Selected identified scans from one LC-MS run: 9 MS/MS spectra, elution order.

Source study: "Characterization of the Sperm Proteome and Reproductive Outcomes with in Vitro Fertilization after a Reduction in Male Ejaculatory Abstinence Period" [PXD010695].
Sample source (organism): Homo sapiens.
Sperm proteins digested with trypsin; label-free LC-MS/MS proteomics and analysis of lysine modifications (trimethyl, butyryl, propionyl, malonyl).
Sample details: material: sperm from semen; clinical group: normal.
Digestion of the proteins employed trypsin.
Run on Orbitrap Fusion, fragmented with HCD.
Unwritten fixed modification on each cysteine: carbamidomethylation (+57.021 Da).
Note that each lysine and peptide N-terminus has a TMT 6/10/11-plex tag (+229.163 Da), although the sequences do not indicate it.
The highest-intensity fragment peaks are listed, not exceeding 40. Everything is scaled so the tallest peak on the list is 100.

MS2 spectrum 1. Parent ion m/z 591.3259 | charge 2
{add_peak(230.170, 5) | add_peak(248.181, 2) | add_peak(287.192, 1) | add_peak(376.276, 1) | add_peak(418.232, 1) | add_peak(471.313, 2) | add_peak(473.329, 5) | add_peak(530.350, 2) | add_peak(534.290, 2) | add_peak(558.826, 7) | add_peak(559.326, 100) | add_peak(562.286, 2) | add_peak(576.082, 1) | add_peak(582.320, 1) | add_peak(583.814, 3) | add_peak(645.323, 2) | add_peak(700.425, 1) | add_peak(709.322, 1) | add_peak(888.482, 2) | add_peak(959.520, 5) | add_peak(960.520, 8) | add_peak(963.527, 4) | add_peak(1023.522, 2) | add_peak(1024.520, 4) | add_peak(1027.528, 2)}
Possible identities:
#1 GMGSM[+15.9949]PK, fairly confident
What each peak is: 230.170 [whole tag], 287.192 [b1], 376.276 [y1], 418.232 [b2], 473.329 [y2], 534.290 [a4], 559.326 [precursor-CH4SO²⁺], 562.286 [b4], 582.320 [precursor-H2O²⁺], 645.323 [b5-CH4SO], 709.322 [b5]

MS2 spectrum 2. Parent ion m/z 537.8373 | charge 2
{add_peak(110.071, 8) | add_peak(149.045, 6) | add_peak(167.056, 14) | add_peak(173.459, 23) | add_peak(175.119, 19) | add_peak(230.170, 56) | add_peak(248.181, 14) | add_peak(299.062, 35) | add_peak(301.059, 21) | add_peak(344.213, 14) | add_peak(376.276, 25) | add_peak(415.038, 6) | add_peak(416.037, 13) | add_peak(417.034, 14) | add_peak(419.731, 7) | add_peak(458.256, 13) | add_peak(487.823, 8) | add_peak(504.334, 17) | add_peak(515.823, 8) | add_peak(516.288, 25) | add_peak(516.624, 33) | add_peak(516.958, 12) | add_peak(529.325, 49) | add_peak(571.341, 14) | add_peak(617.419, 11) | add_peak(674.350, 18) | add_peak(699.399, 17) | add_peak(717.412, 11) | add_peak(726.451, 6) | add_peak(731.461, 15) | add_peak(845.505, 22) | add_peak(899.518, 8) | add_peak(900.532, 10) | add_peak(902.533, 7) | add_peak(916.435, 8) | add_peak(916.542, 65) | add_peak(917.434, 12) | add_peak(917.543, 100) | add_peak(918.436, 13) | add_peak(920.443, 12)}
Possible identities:
#1 GGNIGAK, fairly confident
What each peak is: 230.170 [whole tag], 344.213 [b2], 376.276 [y1], 458.256 [b3], 504.334 [y3], 529.325 [precursor-NH3²⁺], 571.341 [b4], 617.419 [y4], 699.399 [b6], 731.461 [y5]

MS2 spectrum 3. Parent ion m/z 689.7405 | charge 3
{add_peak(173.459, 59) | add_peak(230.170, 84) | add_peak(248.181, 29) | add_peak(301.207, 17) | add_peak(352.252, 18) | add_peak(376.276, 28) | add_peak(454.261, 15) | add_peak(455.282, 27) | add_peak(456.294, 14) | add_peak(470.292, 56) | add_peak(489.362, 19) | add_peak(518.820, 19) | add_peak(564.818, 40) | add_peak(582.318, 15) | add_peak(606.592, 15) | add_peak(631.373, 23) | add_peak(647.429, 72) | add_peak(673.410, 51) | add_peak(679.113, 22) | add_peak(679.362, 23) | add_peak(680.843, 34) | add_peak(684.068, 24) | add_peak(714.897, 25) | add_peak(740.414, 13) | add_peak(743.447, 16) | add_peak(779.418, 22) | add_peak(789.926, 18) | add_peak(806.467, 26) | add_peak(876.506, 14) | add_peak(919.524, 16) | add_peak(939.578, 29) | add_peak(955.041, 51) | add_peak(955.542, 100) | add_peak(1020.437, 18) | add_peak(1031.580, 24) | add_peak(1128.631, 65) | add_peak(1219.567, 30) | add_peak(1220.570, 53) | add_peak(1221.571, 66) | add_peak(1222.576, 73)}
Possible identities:
#1 SHQKPPQGMEIK, confident
What each peak is: 230.170 [whole tag], 376.276 [y1], 454.261 [b2], 470.292 [b4²⁺], 489.362 [y2], 518.820 [b5²⁺], 564.818 [y8²⁺], 582.318 [b3], 631.373 [b7²⁺], 684.068 [precursor-NH3³⁺], 743.447 [y9²⁺], 789.926 [b10²⁺], 806.467 [y5], 939.578 [b4], 1031.580 [y7], 1128.631 [y8]

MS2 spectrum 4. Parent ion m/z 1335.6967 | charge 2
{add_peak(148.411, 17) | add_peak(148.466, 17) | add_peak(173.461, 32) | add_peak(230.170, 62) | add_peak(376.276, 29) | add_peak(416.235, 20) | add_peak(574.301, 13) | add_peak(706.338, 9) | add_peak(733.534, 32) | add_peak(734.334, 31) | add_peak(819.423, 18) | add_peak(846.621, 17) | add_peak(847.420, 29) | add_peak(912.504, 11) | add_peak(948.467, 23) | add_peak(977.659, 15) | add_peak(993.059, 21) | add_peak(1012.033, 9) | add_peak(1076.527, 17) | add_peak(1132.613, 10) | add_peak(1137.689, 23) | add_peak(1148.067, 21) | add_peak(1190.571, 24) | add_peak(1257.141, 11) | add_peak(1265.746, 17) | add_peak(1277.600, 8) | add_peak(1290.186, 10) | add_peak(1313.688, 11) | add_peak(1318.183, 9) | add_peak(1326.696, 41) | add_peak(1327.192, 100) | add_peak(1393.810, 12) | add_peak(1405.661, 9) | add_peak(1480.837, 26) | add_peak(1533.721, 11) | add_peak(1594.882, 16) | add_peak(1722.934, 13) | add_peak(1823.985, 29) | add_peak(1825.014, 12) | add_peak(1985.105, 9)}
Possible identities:
#1 GEGTCITQNSQQCMLKK, fairly confident
What each peak is: 230.170 [whole tag], 376.276 [y1], 416.235 [b2], 574.301 [b4], 706.338 [a5], 733.534 [y2], 734.334 [b5], 819.423 [a6], 846.621 [y3], 847.420 [b6], 912.504 [y11²⁺], 948.467 [b7], 977.659 [y4], 1076.527 [b8], 1137.689 [y5], 1148.067 [b16²⁺], 1190.571 [b9], 1265.746 [y6], 1277.600 [b10], 1326.696 [precursor-H2O²⁺], 1327.192 [precursor-NH3²⁺], 1393.810 [y7], 1405.661 [b11], 1480.837 [y8], 1533.721 [b12], 1594.882 [y9], 1722.934 [y10], 1823.985 [y11]

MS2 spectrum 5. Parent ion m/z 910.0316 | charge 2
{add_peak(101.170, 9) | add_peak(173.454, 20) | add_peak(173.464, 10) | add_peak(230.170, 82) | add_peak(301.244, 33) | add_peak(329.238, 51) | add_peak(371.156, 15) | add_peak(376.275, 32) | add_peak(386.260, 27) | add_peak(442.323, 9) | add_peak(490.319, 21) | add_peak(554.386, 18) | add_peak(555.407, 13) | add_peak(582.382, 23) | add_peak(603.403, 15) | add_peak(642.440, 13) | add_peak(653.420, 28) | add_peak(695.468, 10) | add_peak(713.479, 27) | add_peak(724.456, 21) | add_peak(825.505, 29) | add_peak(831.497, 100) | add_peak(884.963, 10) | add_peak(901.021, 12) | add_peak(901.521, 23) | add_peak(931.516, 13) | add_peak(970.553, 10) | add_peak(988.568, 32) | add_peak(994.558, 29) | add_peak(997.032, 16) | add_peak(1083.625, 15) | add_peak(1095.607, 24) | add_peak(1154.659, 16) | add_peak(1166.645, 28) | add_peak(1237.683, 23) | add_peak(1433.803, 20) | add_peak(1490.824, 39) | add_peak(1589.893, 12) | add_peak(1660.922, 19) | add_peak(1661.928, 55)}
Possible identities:
#1 VGPVAATYPMLNK, confident
What each peak is: 230.170 [whole tag], 301.244 [a1], 329.238 [b1], 376.275 [y1], 386.260 [b2], 490.319 [y2], 554.386 [a4], 582.382 [b4], 603.403 [y3], 653.420 [b5], 724.456 [b6], 825.505 [b7], 831.497 [y5], 901.021 [precursor-H2O²⁺], 901.521 [precursor-NH3²⁺], 970.553 [b8-H2O], 988.568 [b8], 994.558 [y6], 1095.607 [y7], 1166.645 [y8], 1237.683 [y9], 1433.803 [y11], 1490.824 [y12]

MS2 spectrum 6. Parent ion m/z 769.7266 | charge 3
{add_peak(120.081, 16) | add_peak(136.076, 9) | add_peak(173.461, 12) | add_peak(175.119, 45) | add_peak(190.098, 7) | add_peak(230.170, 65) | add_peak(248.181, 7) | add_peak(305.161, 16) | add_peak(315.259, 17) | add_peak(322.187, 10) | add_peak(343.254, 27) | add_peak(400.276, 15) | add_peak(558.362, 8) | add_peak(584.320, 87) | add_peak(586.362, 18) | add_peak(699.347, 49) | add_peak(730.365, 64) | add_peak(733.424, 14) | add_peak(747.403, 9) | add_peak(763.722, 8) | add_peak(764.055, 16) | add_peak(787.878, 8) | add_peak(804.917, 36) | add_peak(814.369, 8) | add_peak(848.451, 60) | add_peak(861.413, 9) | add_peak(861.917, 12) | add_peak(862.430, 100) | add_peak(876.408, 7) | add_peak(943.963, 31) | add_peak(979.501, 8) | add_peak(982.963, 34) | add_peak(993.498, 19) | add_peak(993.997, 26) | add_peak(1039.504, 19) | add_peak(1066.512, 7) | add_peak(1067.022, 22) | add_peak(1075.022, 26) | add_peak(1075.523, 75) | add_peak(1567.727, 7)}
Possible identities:
#1 LGWFDCQKDDYVFR, confident
What each peak is: 120.081 [immonium F], 136.076 [immonium Y], 175.119 [y1], 230.170 [whole tag], 305.161 [y2-NH3], 315.259 [a1], 322.187 [y2], 343.254 [b1], 400.276 [b2], 558.362 [a3], 584.320 [y4], 586.362 [b3], 699.347 [y5], 730.365 [y9²⁺], 733.424 [b4], 747.403 [b8²⁺], 763.722 [precursor-H2O³⁺], 764.055 [precursor-NH3³⁺], 787.878 [y10²⁺], 804.917 [b9²⁺], 814.369 [y6], 848.451 [b5], 861.413 [y11²⁺], 861.917 [y11²⁺ M+1], 862.430 [b10²⁺], 943.963 [b11²⁺], 982.963 [y13²⁺], 993.498 [b12²⁺], 993.997 [b12²⁺ M+1], 1067.022 [b13²⁺]

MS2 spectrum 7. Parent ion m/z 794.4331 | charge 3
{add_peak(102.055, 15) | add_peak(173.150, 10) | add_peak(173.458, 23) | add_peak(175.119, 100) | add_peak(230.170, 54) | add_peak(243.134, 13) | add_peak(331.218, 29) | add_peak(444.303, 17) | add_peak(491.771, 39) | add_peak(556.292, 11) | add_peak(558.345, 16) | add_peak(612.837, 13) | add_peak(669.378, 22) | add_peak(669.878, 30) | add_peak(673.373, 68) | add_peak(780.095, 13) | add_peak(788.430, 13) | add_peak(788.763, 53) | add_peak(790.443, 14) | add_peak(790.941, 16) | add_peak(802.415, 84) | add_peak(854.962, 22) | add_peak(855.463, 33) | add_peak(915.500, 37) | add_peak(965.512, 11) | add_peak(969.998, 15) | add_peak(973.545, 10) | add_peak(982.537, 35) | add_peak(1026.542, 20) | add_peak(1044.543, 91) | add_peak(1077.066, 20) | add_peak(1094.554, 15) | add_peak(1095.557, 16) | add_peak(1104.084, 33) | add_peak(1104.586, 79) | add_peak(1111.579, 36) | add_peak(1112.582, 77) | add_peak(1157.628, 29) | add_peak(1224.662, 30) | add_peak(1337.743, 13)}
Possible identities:
#1 TLNDELEIIEGMKFDR, confident
What each peak is: 102.055 [immonium E], 175.119 [y1], 230.170 [whole tag], 243.134 [internal EL], 331.218 [b1], 444.303 [b2], 491.771 [y6²⁺], 556.292 [y7²⁺], 558.345 [b3], 612.837 [y8²⁺], 669.378 [y9²⁺], 669.878 [y9²⁺ M+1], 673.373 [b4], 788.430 [precursor-H2O³⁺], 788.763 [precursor-NH3³⁺], 790.443 [y11²⁺], 790.941 [y11²⁺ M+1], 802.415 [b5], 854.962 [y12²⁺], 855.463 [y12²⁺ M+1], 915.500 [b6], 965.512 [y6-NH3], 982.537 [y6], 1026.542 [b7-H2O], 1044.543 [b7], 1094.554 [y7-NH3], 1095.557 [y7-NH3 M+1], 1104.084 [b15²⁺], 1104.586 [b15²⁺ M+1], 1111.579 [y7], 1157.628 [b8], 1224.662 [y8], 1337.743 [y9]

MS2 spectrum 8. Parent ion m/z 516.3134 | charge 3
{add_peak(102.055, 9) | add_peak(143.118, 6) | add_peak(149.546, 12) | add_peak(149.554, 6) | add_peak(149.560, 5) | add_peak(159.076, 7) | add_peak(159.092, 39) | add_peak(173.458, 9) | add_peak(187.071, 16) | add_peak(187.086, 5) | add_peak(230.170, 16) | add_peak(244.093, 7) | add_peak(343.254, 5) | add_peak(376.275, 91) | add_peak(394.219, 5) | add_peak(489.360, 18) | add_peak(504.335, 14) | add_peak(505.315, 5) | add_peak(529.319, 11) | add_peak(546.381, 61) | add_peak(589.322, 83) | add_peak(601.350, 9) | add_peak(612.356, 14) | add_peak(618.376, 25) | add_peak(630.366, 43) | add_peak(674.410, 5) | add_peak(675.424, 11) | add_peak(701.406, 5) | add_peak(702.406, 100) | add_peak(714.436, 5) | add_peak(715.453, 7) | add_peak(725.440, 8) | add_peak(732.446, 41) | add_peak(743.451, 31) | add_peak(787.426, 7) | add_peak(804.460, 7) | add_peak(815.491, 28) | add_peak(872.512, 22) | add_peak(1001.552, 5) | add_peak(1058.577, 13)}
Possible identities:
#1 LMDLLGEGLK, confident
What each peak is: 102.055 [immonium E], 159.076 [internal GE-CO], 187.071 [internal GE], 230.170 [whole tag], 244.093 [internal GEG], 343.254 [b1], 376.275 [y1], 489.360 [y2], 546.381 [y3], 589.322 [b3], 674.410 [a4], 675.424 [y4], 702.406 [b4], 714.436 [y5-H2O], 732.446 [y5], 815.491 [b5], 872.512 [b6], 1001.552 [b7], 1058.577 [b8]

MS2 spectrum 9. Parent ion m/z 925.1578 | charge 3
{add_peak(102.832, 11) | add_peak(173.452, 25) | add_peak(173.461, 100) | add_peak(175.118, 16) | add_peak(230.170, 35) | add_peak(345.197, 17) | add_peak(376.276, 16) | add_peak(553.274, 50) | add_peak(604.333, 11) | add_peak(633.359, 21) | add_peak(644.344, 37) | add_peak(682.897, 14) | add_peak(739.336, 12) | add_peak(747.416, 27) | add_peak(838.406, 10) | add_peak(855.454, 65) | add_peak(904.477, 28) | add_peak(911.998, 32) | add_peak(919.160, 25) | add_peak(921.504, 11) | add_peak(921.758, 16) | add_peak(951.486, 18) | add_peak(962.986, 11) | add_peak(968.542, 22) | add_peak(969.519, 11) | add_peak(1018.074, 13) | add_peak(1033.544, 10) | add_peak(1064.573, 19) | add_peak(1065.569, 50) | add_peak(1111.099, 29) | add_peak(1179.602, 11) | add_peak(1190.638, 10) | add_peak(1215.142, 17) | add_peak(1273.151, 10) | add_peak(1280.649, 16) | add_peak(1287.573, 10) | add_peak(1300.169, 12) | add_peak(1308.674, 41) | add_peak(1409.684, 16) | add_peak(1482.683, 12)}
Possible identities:
#1 DIADTYKVETDIIVADFSSGR, confident
What each peak is: 175.118 [y1], 230.170 [whole tag], 345.197 [b1], 553.274 [y5], 633.359 [b7²⁺], 644.344 [b4], 682.897 [b8²⁺], 739.336 [y7], 747.416 [b9²⁺], 838.406 [y8], 855.454 [b11²⁺], 911.998 [b12²⁺], 919.160 [precursor-H2O³⁺], 951.486 [y9], 968.542 [b13²⁺], 1018.074 [b14²⁺], 1064.573 [y10], 1065.569 [y17²⁺], 1111.099 [b16²⁺], 1179.602 [y11], 1215.142 [y20²⁺], 1280.649 [y12], 1300.169 [b20²⁺], 1409.684 [y13]